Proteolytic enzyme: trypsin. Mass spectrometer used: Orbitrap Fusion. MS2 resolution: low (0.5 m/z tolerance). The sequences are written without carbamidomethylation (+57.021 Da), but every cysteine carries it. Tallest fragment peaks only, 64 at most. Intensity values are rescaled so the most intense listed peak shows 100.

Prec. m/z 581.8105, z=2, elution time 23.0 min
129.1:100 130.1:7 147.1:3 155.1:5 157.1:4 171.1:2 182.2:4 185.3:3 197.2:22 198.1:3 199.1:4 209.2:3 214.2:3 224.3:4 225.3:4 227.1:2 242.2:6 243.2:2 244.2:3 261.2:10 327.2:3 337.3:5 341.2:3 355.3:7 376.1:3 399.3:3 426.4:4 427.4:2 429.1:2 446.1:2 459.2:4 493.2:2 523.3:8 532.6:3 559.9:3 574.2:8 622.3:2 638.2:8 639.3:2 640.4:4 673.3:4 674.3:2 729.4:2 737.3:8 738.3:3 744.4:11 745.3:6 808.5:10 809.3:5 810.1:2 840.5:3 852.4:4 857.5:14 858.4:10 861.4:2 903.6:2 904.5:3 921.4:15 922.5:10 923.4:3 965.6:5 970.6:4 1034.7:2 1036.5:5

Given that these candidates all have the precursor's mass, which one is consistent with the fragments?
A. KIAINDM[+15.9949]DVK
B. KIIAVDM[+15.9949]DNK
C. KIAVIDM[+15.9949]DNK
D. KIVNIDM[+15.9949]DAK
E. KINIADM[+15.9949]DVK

B, i.e. KIIAVDM[+15.9949]DNK. Matches among the b and y ions: 7 for A, 13 for B, 9 for C, 5 for D and 5 for E.

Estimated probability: 99%
Assigned peaks: y1-H2O (129.1), y8 (921.4), y7 (808.5), y2 (261.2), y8 isotope (922.5), y6 (737.3), y5 (638.2), y4 (523.3), b3 (355.3), b2 (242.2), b3-H2O (337.3), b2-NH3 (225.3), b6 (640.4), b2-H2O (224.3), b4 (426.4), a2 (214.2), y6 isotope (738.3), a3 (327.2), y1 (147.1), y3 (376.1), y5 isotope (639.3)